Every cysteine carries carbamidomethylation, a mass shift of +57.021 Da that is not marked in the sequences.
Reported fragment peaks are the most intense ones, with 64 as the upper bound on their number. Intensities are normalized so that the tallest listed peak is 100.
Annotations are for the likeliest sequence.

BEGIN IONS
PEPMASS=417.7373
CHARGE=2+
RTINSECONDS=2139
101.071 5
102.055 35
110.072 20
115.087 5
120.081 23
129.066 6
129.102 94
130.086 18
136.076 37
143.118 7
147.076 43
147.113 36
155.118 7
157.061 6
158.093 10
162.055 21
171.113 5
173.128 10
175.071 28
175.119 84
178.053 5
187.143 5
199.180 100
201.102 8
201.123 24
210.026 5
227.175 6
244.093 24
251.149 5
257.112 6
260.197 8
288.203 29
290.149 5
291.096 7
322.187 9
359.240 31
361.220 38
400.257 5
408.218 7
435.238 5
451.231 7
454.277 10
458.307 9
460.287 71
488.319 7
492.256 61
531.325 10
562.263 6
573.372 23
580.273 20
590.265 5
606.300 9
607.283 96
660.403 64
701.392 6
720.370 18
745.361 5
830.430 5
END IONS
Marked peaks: y1 +R = 175.119, y3 +SV = 361.220, y4 +V = 460.287, y5 +L = 573.372, y6 +S = 660.403, b2 +SS = 175.071, y1-NH3 = 158.093, b2-H2O = 157.061, b3-H2O = 244.093, a2 = 147.076
First choice: SSSLVSVR (confident)
Chemical formula: C34H63N11O13
Theoretical neutral mass: 833.4607 Da
Share of listed intensity explained: 31%
Cleavages seen: 5 of 7
Species: Mus musculus
Residues whose order the peaks leave open: S6-V7

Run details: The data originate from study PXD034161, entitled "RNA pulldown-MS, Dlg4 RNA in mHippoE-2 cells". Species sampled: Mus musculus. Recorded for this sample: strain: mHippoE-2; material: hippocampal cell line lysate; extract: RNA pulldown, streptavidin-agarose, biotin elution. Proteolysis: trypsin. Spectra were acquired on Q Exactive HF.